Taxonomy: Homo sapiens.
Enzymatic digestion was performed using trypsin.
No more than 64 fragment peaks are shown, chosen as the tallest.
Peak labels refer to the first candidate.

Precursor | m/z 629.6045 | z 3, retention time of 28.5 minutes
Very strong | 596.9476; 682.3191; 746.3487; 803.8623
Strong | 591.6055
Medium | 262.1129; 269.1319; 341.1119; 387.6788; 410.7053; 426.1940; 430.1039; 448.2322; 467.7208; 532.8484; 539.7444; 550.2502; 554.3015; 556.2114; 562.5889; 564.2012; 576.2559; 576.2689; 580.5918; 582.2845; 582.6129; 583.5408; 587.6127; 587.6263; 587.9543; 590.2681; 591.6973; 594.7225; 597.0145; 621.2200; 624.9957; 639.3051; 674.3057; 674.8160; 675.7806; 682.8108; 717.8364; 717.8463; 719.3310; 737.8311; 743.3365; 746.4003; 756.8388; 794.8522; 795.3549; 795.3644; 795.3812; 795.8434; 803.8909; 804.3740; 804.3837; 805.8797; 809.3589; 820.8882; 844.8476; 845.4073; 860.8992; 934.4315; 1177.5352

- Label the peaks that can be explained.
  554.3015 is y4 | 410.7053 is y6^2 +HE | 1177.5352 is y9 +NEN | 682.3191 is y11^2 +SV | 717.8364 is y12^2 +A | 746.3487 is y13^2 +G | 803.8623 is y14^2 +D | 737.8311 is y13-17^2 | 794.8522 is y14-18^2 | 795.3549 is y14-17^2 | 426.1940 is b5-98 | 674.8160 is b13-98^2 | 596.9476 is prec-98^3

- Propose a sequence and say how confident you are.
  S(+79.97)LDGASVNENHEIYMK
Certainty: 99%

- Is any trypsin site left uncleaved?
  No.

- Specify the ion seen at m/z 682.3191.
  The peak at m/z 682.3191 is y11^2: the last 11 residues (SVNENHEIYMK), charge 2+.

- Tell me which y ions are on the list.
  y4, y6, y9, y11, y12, y13 and y14.